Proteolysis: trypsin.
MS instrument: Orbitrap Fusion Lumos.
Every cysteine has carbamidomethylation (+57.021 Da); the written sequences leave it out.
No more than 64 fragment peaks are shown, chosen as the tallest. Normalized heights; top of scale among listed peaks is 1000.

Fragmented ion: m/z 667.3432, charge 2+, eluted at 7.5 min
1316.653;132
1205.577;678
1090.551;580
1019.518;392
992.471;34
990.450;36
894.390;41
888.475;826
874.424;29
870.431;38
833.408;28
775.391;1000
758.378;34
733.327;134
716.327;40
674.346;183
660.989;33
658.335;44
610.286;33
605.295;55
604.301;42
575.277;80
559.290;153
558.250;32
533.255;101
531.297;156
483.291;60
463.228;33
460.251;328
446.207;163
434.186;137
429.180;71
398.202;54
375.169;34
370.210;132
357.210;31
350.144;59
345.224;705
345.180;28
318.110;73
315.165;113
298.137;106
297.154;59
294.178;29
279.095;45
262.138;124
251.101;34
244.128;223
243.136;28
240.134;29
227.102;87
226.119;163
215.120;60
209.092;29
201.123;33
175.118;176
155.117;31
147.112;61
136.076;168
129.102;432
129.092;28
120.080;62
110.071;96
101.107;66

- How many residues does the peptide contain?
  12 residues in total.

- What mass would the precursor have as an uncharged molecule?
  1332.672 Da, i.e. (m/z − 1.00728) × 2.

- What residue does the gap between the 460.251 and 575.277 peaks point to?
  Observed difference: 115.026. Matching residue: aspartate (D). Residue mass: 115.027.

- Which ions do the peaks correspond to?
    175.12 y1
  345.22 y3
  460.25 y4
  575.28 y5
  674.35 y6
  775.39 y7
  888.48 y8
  1019.52 y9
  1090.55 y10
  1205.58 y11
  244.13 b2
  315.17 b3
  446.21 b4
  559.29 b5
  874.42 b8
  558.25 y5-NH3
  226.12 b2-H2O
  227.10 b2-NH3
  297.15 b3-H2O
  298.14 b3-NH3
  429.18 b4-NH3
  101.11 a1
  531.30 a5
  658.34 parent-H2O++
  201.12 internal-TV
  318.11 internal-DAM

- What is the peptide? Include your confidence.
  1. KDAMITVDDGIR | confident, 99%

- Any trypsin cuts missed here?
  The chain stayed uncut after K1, which makes 1.